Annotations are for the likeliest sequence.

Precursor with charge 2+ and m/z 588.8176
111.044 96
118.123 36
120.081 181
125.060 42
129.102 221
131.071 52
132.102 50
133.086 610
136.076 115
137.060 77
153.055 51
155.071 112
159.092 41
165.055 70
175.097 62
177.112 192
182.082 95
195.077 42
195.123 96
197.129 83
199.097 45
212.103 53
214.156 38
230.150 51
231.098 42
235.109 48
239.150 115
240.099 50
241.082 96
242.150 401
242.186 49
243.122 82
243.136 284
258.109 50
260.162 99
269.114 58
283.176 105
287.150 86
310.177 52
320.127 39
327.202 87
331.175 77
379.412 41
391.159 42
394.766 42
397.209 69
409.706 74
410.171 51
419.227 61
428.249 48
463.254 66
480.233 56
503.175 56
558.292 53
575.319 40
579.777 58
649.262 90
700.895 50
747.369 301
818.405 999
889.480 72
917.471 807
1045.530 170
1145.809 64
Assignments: 132.102 = y1 +L; 260.162 = y2 +Q; 242.186 = b2 +KL; 428.249 = b4 +AD; 575.319 = b5 +F; 747.369 = b7 +GD; 818.405 = b8 +A; 409.706 = b8++; 917.471 = b9 +V; 1045.530 = b10 +Q; 242.150 = y2-H2O; 243.136 = y2-NH3; 558.292 = b5-NH3; 889.480 = a9; 320.127 = int DFG; 391.159 = int ADFG; 120.081 = imm(F)
Leading candidate: KLADFGDAVQL
Assignment confidence: 99%
Runners-up: -
Modified residues: none; Molecular formula: C53H85N13O17; Cleavages seen: 7 of 10; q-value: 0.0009; Protein: Triple functional domain protein (TRIO, O75962); Residues: 2933-2943; Taxon: Homo sapiens; Measured neutral mass: 1175.621 Da; Order not fixed by the main ion series: K1-L2, A3-D4, G6-D7

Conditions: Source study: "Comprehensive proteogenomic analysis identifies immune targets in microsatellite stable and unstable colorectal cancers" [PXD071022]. The specimen is from Homo sapiens. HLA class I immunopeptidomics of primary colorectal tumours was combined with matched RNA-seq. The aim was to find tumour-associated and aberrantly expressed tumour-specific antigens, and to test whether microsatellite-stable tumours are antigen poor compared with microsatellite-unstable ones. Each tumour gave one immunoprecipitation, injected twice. Sample conditions: material: primary tumor tissue (colon); clinical group: colorectal signet ring cell carcinoma; extract: HLA class I peptides (W6/32 immunoprecipitation). Enzyme field: none; sample not digested. Acquired on Orbitrap Ascend.